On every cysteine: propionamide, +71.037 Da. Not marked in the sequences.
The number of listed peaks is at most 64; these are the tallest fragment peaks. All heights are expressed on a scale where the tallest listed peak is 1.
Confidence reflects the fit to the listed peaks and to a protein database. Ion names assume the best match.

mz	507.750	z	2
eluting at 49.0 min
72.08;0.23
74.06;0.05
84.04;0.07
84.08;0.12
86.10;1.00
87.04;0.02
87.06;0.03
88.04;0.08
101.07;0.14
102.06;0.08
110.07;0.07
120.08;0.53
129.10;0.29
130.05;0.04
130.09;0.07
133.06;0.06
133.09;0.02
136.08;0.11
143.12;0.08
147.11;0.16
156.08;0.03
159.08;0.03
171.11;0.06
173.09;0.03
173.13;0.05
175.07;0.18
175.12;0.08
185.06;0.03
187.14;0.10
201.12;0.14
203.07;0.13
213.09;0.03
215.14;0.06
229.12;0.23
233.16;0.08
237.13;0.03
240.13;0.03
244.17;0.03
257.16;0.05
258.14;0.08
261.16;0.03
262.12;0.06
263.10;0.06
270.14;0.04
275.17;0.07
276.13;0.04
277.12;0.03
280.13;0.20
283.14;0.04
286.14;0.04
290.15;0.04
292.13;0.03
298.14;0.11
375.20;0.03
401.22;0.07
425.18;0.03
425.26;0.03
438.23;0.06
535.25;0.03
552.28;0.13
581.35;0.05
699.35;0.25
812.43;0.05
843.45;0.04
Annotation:
* 147.11 = y_1+
* 275.17 = y_2+
* 438.23 = y_3+
* 552.28 = y_4+
* 699.35 = y_5+
* 812.43 = y_6+
* 203.07 = b_2+
* 129.10 = y_1-H2O+
* 130.09 = y_1-NH3+
* 257.16 = y_2-H2O+
* 258.14 = y_2-NH3+
* 535.25 = y_4-NH3+
* 185.06 = b_2-H2O+
* 298.14 = b_3-H2O+
* 88.04 = a_1+
* 175.07 = a_2+
* 173.13 = int SL-CO
* 201.12 = int SL
* 233.16 = int LF-CO
* 261.16 = int LF
* 262.12 = int FN
* 292.13 = int YQ
* 375.20 = int LFN
* 84.04 = imm(Q-NH3)
* 84.08 = imm(K-NH3)
* 86.10 = imm(L/I)
* 87.06 = imm(N)
* 101.07 = imm(Q)
* 120.08 = imm(F)
* 136.08 = imm(Y)
Proposed sequence: DSLFNYQK
Match confidence: 99%
Other possibilities: -
Modified residues: none; Matched intensity: 67%; Cleavages seen: 6 of 7; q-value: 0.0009; Protein's organism: Bos taurus; Measured neutral mass: 1013.485 Da; Stretches of unproven order: D1-S2

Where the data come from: Material from Bos taurus was analysed. Enzyme used for proteolysis: trypsin. Instrument | Q Exactive HF.